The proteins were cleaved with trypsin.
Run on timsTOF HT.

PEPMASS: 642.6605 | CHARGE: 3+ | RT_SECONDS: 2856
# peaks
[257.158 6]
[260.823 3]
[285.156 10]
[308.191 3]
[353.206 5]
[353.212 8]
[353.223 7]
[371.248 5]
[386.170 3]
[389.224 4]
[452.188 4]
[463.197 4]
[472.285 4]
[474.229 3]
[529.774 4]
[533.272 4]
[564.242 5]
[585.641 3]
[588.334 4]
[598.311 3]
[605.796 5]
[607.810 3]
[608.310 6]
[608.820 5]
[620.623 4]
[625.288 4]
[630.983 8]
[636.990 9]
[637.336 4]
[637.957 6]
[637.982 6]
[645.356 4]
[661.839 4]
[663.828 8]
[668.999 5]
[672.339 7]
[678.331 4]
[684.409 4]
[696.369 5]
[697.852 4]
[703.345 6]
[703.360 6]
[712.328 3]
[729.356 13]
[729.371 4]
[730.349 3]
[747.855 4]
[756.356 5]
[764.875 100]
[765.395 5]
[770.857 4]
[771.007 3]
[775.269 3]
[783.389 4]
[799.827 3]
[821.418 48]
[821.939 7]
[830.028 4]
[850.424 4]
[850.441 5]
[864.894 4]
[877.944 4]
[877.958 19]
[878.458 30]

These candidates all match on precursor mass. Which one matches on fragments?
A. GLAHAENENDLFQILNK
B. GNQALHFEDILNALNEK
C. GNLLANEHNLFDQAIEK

C, peptide GNLLANEHNLFDQAIEK.

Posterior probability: 99%
Interpreted peaks: 257.158 = a3+; 285.156 = b3+; 452.188 = int ANEH; 529.774 = b10-H2O++; 585.641 = y15+++; 588.334 = y5+; 607.810 = y10++; 636.990 = parent-NH3+++; 663.828 = y11-NH3++; 672.339 = y11++; 703.360 = y6+; 729.356 = y12++; 756.356 = y13-NH3++; 764.875 = y13++; 821.418 = y14++; 850.424 = y7+; 877.958 = y15++; 878.458 = y15++ M+1